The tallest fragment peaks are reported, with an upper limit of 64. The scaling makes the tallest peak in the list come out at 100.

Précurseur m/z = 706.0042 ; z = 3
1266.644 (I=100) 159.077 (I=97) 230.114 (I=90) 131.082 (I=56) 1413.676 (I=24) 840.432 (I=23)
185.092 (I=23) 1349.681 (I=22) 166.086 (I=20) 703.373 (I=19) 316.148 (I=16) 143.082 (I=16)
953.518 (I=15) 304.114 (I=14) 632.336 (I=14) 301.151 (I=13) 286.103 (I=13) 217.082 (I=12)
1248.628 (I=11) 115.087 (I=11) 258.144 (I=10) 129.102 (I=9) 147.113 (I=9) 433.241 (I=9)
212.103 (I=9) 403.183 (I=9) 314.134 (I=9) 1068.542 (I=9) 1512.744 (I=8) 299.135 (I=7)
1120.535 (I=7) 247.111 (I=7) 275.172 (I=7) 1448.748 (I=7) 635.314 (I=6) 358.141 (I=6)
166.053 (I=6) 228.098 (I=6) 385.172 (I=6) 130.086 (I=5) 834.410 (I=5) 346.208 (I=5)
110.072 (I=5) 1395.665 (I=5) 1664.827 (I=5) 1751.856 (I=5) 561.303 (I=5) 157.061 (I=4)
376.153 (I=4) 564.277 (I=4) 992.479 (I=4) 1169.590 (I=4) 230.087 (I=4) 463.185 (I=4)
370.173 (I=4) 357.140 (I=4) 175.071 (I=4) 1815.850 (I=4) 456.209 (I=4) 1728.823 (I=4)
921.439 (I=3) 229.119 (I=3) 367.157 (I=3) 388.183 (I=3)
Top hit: SAAASSEVM[+15.9949]PTDLHAAQSAQK (0.99)
Modified residues: oxidation on M9 | Chemical formula: C86H142N26O34S | Precursor mass error: +0.2 ppm | Share of listed intensity explained: 85% | Cleavages seen: 17 of 20 | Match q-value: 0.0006 | From protein: Spectrin beta chain, non-erythrocytic 1 (LOC118278469, A0A9R0E5Y1) | Protein's organism: Spodoptera frugiperda | Order not shown by the fragments: S1-A2, S6-E7, V8-M9
Peak identities:
147.113 → y1 +K
275.172 → y2 +Q
346.208 → y3 +A
433.241 → y4 +S
561.303 → y5 +Q
632.336 → y6 +A
703.373 → y7 +A
840.432 → y8 +H
953.518 → y9 +L
1068.542 → y10 +D
1169.590 → y11 +T
1266.644 → y12 +P
1512.744 → y14 +VM[+15.9949]
1728.823 → y16 +SE
1815.850 → y17 +S
159.077 → b2 +SA
230.114 → b3 +A
301.151 → b4 +A
388.183 → b5 +S
129.102 → y1-H2O
130.086 → y1-NH3
258.144 → y2-NH3
1248.628 → y12-H2O
1349.681 → y13-CH4SO
1448.748 → y14-CH4SO
1664.827 → y16-CH4SO
1751.856 → y17-CH4SO
212.103 → b3-H2O
370.173 → b5-H2O
131.082 → a2
115.087 → int AA-CO
143.082 → int AA
157.061 → int SS-H2O
175.071 → int SS
217.082 → int SE
229.119 → int EV
247.111 → int VM[+15.9949]
286.103 → int SSE-H2O
304.114 → int SSE
314.134 → int PTD
316.148 → int SEV
358.141 → int EVM[+15.9949]-H2O
376.153 → int EVM[+15.9949]
403.183 → int SSEV
463.185 → int SEVM[+15.9949]
564.277 → int PTDLH
635.314 → int PTDLHA
110.072 → immonium H

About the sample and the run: The study's record names Spodoptera frugiperda and Trichoplusia ni. The sample: strain: Sf21; material: cells; extract: tryptic peptides, high pH reversed-phase prefractionated; method: MaxQuant Andromeda peak list, HCD FTMS. Digestion was done with trypsin. Fragment peaks have been charge-reduced to 1+ wherever their charge could be determined.